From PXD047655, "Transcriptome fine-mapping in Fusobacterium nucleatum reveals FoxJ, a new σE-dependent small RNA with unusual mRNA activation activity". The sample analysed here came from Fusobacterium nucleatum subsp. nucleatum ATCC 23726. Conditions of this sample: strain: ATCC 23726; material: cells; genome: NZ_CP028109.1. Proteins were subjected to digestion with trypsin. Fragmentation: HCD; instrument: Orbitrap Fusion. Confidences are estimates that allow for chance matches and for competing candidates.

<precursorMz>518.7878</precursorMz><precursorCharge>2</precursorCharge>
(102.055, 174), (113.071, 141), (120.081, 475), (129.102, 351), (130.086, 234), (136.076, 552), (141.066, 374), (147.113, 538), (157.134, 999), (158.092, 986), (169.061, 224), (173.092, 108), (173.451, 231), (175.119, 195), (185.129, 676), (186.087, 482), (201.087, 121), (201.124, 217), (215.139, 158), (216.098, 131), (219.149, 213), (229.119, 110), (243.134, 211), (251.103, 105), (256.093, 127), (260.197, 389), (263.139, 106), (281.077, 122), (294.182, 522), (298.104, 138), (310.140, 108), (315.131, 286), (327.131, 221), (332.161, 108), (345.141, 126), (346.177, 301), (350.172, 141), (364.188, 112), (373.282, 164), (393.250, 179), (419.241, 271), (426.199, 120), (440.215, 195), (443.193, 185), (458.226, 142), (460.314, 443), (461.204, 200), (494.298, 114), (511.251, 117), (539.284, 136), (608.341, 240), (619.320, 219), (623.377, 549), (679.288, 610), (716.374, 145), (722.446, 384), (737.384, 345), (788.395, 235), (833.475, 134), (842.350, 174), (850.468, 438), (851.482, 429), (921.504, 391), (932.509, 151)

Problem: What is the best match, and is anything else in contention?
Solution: NAEVYSLLK
Confidence: confident, 99%
Other contenders: nothing close

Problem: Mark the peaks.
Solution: 158.092 (a2+), 136.076 (Y immonium), 623.377 (y5+), 147.113 (y1+), 186.087 (b2+), 460.314 (y4+), 851.482 (y7+), 260.197 (y2+), 722.446 (y6+), 129.102 (y1-H2O+), 346.177 (internal YSL-H2O), 315.131 (b3+), 130.086 (y1-NH3+), 169.061 (b2-NH3+), 102.055 (E immonium), 373.282 (y3+), 350.172 (internal VYS), 298.104 (b3-NH3+), 833.475 (y7-H2O+), 364.188 (internal YSL), 332.161 (internal VYS-H2O)

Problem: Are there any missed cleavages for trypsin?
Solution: No missed cleavages.

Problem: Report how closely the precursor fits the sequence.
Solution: Calculated m/z: 518.7873; error: +1.0 ppm.